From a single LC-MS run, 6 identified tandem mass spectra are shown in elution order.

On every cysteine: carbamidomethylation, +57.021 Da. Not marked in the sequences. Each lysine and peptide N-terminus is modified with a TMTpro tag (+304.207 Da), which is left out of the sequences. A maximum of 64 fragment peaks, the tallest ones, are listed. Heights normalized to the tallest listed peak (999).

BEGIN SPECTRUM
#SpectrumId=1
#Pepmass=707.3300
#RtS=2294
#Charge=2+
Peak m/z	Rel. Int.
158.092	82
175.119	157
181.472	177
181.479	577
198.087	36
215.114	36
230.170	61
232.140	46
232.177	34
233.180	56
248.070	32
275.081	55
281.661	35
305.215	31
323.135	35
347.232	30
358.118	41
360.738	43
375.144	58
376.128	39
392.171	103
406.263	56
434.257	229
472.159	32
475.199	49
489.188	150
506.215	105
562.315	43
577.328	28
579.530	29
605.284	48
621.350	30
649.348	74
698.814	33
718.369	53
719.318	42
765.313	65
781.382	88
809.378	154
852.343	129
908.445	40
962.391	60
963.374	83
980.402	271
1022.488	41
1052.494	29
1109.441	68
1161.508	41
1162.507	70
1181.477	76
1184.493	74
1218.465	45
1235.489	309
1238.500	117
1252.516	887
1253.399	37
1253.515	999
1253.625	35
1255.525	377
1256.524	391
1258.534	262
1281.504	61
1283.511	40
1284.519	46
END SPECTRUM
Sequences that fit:
  EQSCVNCGR, probability 0.99
Peak assignments: 980.402 = y8; 434.257 = b1; 175.119 = y1; 809.378 = b4; 489.188 = y4-NH3; 852.343 = y7; 506.215 = y4; 392.171 = y3; 781.382 = a4; 963.374 = y8-NH3; 158.092 = y1-NH3; 649.348 = b3; 765.313 = y6; 962.391 = y8-H2O; 375.144 = y3-NH3; 406.263 = a1; 475.199 = int. QSCV; 605.284 = y5; 232.140 = y2; 562.315 = b2; 358.118 = int. QSC-H2O; 1022.488 = b6; 908.445 = b5; 376.128 = int. QSC; 215.114 = y2-NH3; 698.814 = precursor-NH3 2+; 305.215 = tag ion; 621.350 = a3

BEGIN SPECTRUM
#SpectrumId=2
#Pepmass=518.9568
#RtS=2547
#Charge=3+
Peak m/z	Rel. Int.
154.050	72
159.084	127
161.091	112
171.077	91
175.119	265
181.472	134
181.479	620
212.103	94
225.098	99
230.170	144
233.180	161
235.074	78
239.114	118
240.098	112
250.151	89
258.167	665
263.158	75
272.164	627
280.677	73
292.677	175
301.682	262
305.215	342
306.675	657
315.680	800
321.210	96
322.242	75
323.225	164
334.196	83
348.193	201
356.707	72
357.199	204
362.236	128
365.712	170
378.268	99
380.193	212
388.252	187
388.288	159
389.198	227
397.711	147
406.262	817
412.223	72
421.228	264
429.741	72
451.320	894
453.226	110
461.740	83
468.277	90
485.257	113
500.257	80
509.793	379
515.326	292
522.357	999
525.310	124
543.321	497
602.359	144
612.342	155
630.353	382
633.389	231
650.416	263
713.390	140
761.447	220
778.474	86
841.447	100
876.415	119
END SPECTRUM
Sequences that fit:
  THSM(+15.99)QQAK, probability 0.99
Peak assignments: 522.357 = y2; 451.320 = y1; 406.262 = b1; 315.680 = b3 2+; 306.675 = b3-H2O 2+; 272.164 = b2 2+; 543.321 = b2; 630.353 = b3; 305.215 = tag ion; 515.326 = a2; 650.416 = y3; 633.389 = y3-NH3; 389.198 = b4 2+; 761.447 = y4-NH3; 380.193 = b4-H2O 2+; 612.342 = b3-H2O; 602.359 = a3; 713.390 = b4-CH4SO; 525.310 = b2-H2O; 453.226 = b5 2+; 841.447 = b5-CH4SO; 378.268 = a1; 225.098 = int. HS; 778.474 = y4; 235.074 = int. SM(+15.99); 263.158 = b2-H2O 2+

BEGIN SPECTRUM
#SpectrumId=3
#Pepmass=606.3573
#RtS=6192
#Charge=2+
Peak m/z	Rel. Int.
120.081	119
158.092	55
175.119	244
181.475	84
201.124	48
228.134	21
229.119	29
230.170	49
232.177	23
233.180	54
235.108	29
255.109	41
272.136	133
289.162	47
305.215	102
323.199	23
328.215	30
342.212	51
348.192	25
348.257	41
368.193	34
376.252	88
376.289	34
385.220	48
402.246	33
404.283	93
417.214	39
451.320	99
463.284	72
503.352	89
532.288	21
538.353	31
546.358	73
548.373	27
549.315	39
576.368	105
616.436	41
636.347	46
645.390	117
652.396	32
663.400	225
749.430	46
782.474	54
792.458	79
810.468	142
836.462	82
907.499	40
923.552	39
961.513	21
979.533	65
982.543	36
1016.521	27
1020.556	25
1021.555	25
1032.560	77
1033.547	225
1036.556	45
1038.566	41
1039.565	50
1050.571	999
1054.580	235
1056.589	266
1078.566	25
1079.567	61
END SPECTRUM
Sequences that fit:
  ASLSFLNR, probability 0.99
Peak assignments: 175.119 = y1; 663.400 = b4; 810.468 = b5; 272.136 = y2-NH3; 120.081 = immonium F; 645.390 = b4-H2O; 576.368 = b3; 305.215 = tag ion; 376.252 = b1; 836.462 = y7; 792.458 = b5-H2O; 463.284 = b2; 158.092 = y1-NH3; 782.474 = a5; 385.220 = y3-NH3; 289.162 = y2; 749.430 = y6; 636.347 = y5; 348.257 = a1; 923.552 = b6; 549.315 = y4; 402.246 = y3; 548.373 = a3; 348.192 = int. LSF; 532.288 = y4-NH3

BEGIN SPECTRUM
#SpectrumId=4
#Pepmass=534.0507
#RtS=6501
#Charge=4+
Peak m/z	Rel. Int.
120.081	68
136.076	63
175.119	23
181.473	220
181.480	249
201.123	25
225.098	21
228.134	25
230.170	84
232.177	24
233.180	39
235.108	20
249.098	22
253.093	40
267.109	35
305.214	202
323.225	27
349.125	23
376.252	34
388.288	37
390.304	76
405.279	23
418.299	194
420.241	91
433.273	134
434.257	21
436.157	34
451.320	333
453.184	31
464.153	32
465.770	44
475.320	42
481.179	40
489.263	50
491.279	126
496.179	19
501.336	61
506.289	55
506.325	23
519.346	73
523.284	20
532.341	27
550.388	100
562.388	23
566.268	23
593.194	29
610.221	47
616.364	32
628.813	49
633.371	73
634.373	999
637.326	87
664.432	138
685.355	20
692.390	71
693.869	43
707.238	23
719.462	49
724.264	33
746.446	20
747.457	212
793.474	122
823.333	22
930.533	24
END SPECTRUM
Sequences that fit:
  LTDIINNDHENVK, probability 0.99
Peak assignments: 634.373 = b3; 451.320 = y1; 747.457 = b4; 305.214 = tag ion; 418.299 = b1; 664.432 = y3; 793.474 = y4; 550.388 = y2; 637.326 = y8 2+; 390.304 = a1; 519.346 = b2; 501.336 = b2-H2O; 719.462 = a4; 628.813 = y8-NH3 2+; 465.770 = y5 2+; 693.869 = y9 2+; 481.179 = int. NNDH; 253.093 = int. DH; 267.109 = int. HE; 616.364 = b3-H2O; 228.134 = int. IN; 930.533 = y5; 249.098 = int. HE-H2O; 225.098 = int. DH-CO; 685.355 = y9-NH3 2+; 523.284 = y6 2+; 496.179 = int. NDHE

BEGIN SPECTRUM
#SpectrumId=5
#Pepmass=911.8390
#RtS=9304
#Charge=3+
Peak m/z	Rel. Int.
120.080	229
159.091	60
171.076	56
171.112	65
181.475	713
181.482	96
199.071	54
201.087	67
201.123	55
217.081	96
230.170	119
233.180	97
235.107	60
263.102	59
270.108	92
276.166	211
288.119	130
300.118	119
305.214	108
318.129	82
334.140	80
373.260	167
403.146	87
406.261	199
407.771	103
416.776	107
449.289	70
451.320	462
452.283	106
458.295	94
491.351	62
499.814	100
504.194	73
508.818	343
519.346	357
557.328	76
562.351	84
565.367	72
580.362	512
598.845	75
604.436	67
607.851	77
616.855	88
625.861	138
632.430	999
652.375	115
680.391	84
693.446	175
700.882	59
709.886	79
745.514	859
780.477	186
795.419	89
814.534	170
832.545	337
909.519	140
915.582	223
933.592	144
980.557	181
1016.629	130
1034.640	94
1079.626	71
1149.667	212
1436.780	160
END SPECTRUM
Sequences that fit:
  TILLSTTDTADFAVAESLEK, probability 0.99
Peak assignments: 632.430 = b3; 745.514 = b4; 580.362 = y2; 451.320 = y1; 519.346 = b2; 832.545 = b5; 120.080 = immonium F; 915.582 = b6-H2O; 1149.667 = b8; 406.261 = b1; 780.477 = y4; 980.557 = y6; 693.446 = y3; 814.534 = b5-H2O; 1436.780 = b11; 933.592 = b6; 909.519 = y5; 1016.629 = b7-H2O; 288.119 = int. DTA; 300.118 = int. TTD-H2O; 305.214 = tag ion; 217.081 = int. TD; 1034.640 = b7; 270.108 = int. DTA-H2O; 403.146 = int. DTAD; 562.351 = y2-H2O; 318.129 = int. TTD; 334.140 = int. ADF; 1079.626 = y7; 604.436 = a3; 201.087 = int. AE; 171.112 = int. AV; 491.351 = a2; 235.107 = int. DF-CO; 263.102 = int. DF; 201.123 = int. LS; 199.071 = int. TD-H2O

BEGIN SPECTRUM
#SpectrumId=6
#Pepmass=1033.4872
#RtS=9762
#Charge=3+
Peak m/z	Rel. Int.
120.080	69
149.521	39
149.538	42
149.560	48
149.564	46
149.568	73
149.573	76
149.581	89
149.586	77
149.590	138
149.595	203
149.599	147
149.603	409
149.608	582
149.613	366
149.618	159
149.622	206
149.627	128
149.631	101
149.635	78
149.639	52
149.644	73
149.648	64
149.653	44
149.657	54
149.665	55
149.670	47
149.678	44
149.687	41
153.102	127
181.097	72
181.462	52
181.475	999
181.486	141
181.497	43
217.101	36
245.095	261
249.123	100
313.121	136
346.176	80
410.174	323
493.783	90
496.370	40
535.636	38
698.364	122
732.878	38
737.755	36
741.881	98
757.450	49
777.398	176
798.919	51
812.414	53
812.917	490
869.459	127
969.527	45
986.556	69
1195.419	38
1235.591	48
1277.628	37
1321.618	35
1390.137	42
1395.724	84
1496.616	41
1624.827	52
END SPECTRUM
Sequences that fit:
  AELRPDFFDSAAIIEDDSGFGMPM(+15.99)F, probability 0.90
Peak assignments: 812.917 = b12 2+; 410.174 = y3; 777.398 = b11 2+; 313.121 = y2; 869.459 = b13 2+; 698.364 = b9 2+; 249.123 = y2-CH4SO; 741.881 = b10 2+; 493.783 = b6 2+; 1395.724 = b9; 346.176 = y3-CH4SO; 120.080 = immonium F; 986.556 = b6; 1624.827 = b12; 757.450 = b4-NH3; 969.527 = b6-NH3; 732.878 = b10-H2O 2+

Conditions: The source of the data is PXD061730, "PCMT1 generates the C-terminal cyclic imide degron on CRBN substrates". Species in the dataset: Homo sapiens and Mus musculus. Sample details: run type: fraction series; material: hippocampus; tmt channels: wild type and Crbn knockout mice (4 each); fraction: 7. Protease used: trypsin. Instrument: Orbitrap Eclipse, HCD.